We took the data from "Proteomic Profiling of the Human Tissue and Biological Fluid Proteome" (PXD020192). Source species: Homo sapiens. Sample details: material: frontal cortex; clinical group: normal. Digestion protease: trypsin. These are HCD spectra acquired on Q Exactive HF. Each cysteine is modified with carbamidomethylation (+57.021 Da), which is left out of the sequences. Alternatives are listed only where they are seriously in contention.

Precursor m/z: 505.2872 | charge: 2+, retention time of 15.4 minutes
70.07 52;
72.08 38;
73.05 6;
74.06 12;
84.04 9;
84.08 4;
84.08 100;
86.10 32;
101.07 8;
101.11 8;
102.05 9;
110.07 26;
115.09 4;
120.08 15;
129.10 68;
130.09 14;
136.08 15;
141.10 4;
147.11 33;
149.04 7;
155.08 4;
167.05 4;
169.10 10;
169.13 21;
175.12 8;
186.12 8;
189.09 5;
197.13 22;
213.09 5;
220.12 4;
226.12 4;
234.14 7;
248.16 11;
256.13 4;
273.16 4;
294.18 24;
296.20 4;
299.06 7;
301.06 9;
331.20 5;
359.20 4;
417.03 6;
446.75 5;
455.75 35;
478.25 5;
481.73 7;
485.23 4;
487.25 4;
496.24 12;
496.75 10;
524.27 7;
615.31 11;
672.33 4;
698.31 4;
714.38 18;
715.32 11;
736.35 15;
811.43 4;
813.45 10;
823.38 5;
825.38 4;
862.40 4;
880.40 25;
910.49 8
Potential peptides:
- VPVVHTETK (near certain)
Modifications: none
Precursor error: -0.5 ppm
Explained intensity: 61%
Bond coverage: 7 of 8
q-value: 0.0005
Species: Homo sapiens
Specificity: one end was not made by the enzyme
Assigned peaks:
immonium P	70.07
immonium V	72.08
immonium T	74.06
immonium E-H2O	84.04
immonium K-NH3	84.08
immonium K	101.11
immonium E	102.05
immonium H	110.07
y1-H2O	129.10
y1-NH3	130.09
y1	147.11
a2	169.13
b2	197.13
y2	248.16
b3	296.20
y8-H2O²⁺	446.75
y8²⁺	455.75
y4	478.25
y5	615.31
y6	714.38
y7	813.45
y8	910.49